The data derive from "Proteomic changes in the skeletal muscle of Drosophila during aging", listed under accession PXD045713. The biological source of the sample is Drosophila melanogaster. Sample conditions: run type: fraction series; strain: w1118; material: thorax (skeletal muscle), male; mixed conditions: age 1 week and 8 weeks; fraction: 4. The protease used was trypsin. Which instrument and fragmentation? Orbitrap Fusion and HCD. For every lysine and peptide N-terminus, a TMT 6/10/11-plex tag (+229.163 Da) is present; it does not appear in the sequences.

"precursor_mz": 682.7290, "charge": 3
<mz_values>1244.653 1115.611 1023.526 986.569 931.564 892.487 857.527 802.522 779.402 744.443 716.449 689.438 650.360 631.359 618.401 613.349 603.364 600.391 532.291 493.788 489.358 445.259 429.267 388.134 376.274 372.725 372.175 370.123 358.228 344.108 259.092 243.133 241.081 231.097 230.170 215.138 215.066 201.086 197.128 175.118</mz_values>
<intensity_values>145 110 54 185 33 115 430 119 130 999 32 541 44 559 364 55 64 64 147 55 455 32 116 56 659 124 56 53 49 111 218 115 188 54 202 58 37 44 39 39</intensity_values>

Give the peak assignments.
internal AE = 201.086 | internal IE-CO = 215.138 | intact tag = 230.170 | internal EE-CO = 231.097 | internal EE-H2O = 241.081 | internal IE = 243.133 | internal EE = 259.092 | b1 = 358.228 | internal EEE-H2O = 370.123 | internal IEE = 372.175 | y1 = 376.274 | internal EEE = 388.134 | b2 = 445.259 | y2 = 489.358 | b3 = 532.291 | y3-H2O = 600.391 | a4 = 603.364 | b4-H2O = 613.349 | y3 = 618.401 | b4 = 631.359 | y4 = 689.438 | a5 = 716.449 | b5 = 744.443 | y5 = 802.522 | b6 = 857.527 | y6 = 931.564 | b7 = 986.569 | b8 = 1115.611 | b9 = 1244.653

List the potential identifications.
QSSVLIEEEIAEIK, probability 99%

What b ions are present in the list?
b1, b2, b3, b4, b5, b6, b7, b8 and b9.

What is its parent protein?
Nuclear autoantigenic sperm protein homolog (Nasp, Q9I7K6), residues 351 to 364.

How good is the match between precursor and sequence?
The calculated m/z is 682.7293, so the error is -0.5 ppm.